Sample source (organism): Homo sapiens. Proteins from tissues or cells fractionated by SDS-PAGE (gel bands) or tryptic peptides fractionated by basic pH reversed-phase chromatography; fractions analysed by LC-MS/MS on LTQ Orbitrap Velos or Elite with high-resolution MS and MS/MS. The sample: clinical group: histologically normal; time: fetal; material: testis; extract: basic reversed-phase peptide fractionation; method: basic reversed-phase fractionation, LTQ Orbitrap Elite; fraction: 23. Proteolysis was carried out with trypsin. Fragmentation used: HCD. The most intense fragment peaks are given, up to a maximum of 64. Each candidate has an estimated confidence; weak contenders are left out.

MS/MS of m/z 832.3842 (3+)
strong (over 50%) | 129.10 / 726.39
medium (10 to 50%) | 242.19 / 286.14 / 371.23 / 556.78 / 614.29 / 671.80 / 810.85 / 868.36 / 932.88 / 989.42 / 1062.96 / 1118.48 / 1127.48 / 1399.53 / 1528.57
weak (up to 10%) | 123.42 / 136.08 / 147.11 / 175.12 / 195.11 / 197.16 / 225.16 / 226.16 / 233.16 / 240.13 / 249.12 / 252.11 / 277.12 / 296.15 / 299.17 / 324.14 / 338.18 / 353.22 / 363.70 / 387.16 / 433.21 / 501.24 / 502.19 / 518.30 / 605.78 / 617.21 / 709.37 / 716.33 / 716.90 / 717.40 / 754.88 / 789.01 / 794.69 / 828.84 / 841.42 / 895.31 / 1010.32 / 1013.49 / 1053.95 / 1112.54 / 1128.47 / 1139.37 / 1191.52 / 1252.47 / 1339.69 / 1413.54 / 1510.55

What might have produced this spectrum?
LKEFLEDYDDDRDDPKYYR
Assignment confidence: 99%

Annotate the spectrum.
726.39 = y5+, 1127.48 = y17++, 1062.96 = y16++, 810.85 = y12++, 614.29 = y9++, 989.42 = y15++, 932.88 = y14++, 242.19 = b2+, 671.80 = y10++, 371.23 = b3+, 868.36 = y13++, 1118.48 = y17-H2O++, 556.78 = y8++, 175.12 = y1+, 841.42 = y6+, 794.69 = y18+++, 502.19 = int(DDDR), 709.37 = y5-NH3+, 387.16 = int(DDR), 136.08 = Y immonium, 518.30 = b4+, 249.12 = int(EF-CO), 353.22 = b3-H2O+, 225.16 = b2-NH3+, 277.12 = int(EF), 1191.52 = y18++, 501.24 = y3+, 605.78 = y9-NH3++, 226.16 = int(PK), 363.70 = y5++, 338.18 = y2+, 1053.95 = y16-H2O++, 1112.54 = y8+